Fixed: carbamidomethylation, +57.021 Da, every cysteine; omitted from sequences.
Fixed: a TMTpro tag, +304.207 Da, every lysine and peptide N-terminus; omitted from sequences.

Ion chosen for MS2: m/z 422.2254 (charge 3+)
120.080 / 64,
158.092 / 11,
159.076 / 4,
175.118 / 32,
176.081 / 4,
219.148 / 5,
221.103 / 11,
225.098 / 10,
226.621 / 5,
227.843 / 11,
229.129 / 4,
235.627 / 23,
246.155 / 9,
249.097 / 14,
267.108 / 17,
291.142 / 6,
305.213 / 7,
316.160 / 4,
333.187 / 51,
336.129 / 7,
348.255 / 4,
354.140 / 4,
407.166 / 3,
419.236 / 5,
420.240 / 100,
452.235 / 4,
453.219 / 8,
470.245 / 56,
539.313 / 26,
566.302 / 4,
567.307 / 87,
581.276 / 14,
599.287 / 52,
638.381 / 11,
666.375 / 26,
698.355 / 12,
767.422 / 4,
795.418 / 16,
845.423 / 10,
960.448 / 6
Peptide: DFVEHSAR
Confidence in the match: very strong, 99%
Mods: only the fixed ones; Chemical formula: C49[13C]7H86N14[15N]2O17; Monoisotopic mass: 1263.6532 Da; Bond coverage: 7 of 7; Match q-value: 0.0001; Neutral mass: 1263.654 Da; Order not shown by the fragments: none
Identified fragments:
* 120.080 = F immonium
* 158.092 = y1-NH3
* 159.076 = internal SA
* 175.118 = y1
* 225.098 = internal HS
* 226.621 = y4-H2O++
* 229.129 = y2-NH3
* 235.627 = y4++
* 246.155 = y2
* 249.097 = internal EH-H2O
* 267.108 = internal EH
* 291.142 = y5-H2O++
* 305.213 = whole tag
* 316.160 = y3-NH3
* 333.187 = y3
* 336.129 = internal EHS-H2O
* 354.140 = internal EHS
* 420.240 = b1
* 452.235 = y4-H2O
* 453.219 = y4-NH3
* 470.245 = y4
* 539.313 = a2
* 567.307 = b2
* 581.276 = y5-H2O
* 599.287 = y5
* 638.381 = a3
* 666.375 = b3
* 698.355 = y6
* 767.422 = a4
* 795.418 = b4
* 845.423 = y7

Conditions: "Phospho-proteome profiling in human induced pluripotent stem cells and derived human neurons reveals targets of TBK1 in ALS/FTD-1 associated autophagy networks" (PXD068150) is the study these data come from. The biological source of the sample is Homo sapiens. Experimental condition: method: TMTpro 18-plex, Orbitrap HCD MS2. The protease used was trypsin. For these spectra the fragmentation method was HCD.